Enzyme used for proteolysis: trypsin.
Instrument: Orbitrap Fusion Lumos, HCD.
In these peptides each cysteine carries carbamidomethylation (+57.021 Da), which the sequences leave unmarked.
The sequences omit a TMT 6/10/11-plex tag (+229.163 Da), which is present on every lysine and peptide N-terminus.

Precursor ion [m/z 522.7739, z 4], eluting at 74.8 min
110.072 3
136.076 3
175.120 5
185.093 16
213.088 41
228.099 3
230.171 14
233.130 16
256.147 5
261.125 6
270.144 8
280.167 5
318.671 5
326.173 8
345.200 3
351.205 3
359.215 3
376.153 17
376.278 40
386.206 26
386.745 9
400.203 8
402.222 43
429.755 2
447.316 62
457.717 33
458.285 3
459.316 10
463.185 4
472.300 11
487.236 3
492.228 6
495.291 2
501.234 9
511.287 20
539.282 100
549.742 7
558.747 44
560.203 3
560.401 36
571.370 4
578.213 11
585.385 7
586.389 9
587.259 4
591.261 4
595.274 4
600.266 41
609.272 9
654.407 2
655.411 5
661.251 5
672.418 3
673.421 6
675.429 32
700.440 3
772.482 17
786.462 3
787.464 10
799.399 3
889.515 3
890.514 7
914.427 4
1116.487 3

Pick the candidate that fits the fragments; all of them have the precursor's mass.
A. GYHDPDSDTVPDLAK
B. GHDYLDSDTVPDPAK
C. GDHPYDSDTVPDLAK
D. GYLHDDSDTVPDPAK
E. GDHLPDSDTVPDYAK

Option: C; peptide: GDHPYDSDTVPDLAK.

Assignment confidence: almost certain
Annotation:
immonium H: 110.072
immonium Y: 136.076
int. PD-CO: 185.093
int. PD: 213.088
intact tag: 230.171
int. PY-CO: 233.130
int. PY: 261.125
b3²⁺: 270.144
b4²⁺: 318.671
int. PDL: 326.173
int. PYD: 376.153
y1: 376.278
y5²⁺: 386.745
b5²⁺: 400.203
b2: 402.222
y2: 447.316
b6²⁺: 457.717
int. PYDS: 463.185
b7-H2O²⁺: 492.228
b7²⁺: 501.234
a3: 511.287
b3: 539.282
b8-H2O²⁺: 549.742
b8²⁺: 558.747
y3: 560.401
int. PYDSD: 578.213
b9-H2O²⁺: 600.266
b9²⁺: 609.272
y4: 675.429
y5: 772.482
b5: 799.399
b6: 914.427
b8: 1116.487